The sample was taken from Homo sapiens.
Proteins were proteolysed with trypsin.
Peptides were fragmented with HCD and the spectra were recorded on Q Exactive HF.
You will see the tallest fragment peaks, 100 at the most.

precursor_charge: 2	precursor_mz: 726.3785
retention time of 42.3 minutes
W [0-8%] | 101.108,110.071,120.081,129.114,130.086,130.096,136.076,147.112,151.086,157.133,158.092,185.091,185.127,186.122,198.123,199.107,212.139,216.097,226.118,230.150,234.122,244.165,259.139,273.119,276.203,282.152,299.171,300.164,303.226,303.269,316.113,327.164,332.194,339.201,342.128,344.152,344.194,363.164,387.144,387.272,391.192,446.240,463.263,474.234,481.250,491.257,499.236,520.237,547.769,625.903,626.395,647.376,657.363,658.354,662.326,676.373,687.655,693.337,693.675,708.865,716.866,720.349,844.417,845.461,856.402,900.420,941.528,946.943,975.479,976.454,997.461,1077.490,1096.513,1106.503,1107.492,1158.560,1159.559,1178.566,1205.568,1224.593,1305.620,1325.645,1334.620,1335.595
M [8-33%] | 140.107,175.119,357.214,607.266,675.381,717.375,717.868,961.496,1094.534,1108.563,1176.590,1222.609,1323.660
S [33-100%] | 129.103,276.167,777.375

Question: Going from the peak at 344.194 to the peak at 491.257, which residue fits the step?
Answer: Gap 147.063: phenylalanine (F), residue mass 147.068.

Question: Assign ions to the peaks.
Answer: y1+ (175.12), y2+ (276.17), y3+ (391.19), y4+ (520.24), y5+ (607.27), y6+ (720.35), y7+ (777.38), y8+ (961.50), y8++ (481.25), y9+ (1108.56), y10+ (1222.61), y11+ (1323.66), y11++ (662.33), b2+ (230.15), b3+ (344.19), b4+ (491.26), b5+ (675.38), b10+ (1176.59), y1-NH3+ (158.09), y2-NH3+ (259.14), y10-NH3+ (1205.57), b2-H2O+ (212.14), b3-NH3+ (327.16), b4-NH3+ (474.23), b5-H2O+ (657.36), b5-NH3+ (658.35), b10-NH3+ (1159.56), a1+ (101.11), a4+ (463.26), prec-H2O++ (717.38), prec-NH3++ (717.87), int. TN (216.10), int. FK[+56.0262] (332.19), int. TNF (363.16), int. NFK[+56.0262] (446.24), immonium F (120.08), immonium R (129.11)

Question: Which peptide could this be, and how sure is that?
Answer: KTNFK[+56.0262]GLSEDTR, 90%

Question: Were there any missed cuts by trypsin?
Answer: The peptide has 1, after K1.

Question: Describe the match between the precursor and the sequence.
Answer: Theory gives m/z 726.3781; the error is then +0.6 ppm.